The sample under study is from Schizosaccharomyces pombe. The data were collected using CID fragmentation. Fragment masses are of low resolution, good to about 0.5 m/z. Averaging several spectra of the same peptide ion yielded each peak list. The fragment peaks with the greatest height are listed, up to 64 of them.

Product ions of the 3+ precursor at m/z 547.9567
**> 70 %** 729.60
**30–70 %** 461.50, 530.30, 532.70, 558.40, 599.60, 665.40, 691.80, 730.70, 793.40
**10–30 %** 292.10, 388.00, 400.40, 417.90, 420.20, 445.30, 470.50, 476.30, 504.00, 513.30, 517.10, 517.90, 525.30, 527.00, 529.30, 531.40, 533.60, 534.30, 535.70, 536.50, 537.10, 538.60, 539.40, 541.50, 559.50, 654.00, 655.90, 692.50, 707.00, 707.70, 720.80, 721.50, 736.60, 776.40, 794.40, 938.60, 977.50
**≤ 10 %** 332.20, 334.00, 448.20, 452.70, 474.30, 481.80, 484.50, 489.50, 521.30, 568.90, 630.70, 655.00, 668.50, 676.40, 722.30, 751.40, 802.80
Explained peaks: 665.40: y5, 793.40: y6, 461.50: y7 2+, 599.60: y9 2+, 655.90: y10 2+, 729.60: y11 2+, 332.20: b3, 445.30: b4, 558.40: b5, 721.50: b6, 977.50: b8, 489.50: b8 2+, 559.50: b5 13C, 794.40: y6 13C
Proposed peptide: ALFLLYQQLEM(+15.99)EK [99%]
Chemical formula: C76H120N16O22S | Matched intensity: 35% | Backbone bonds with an ion: 7 of 12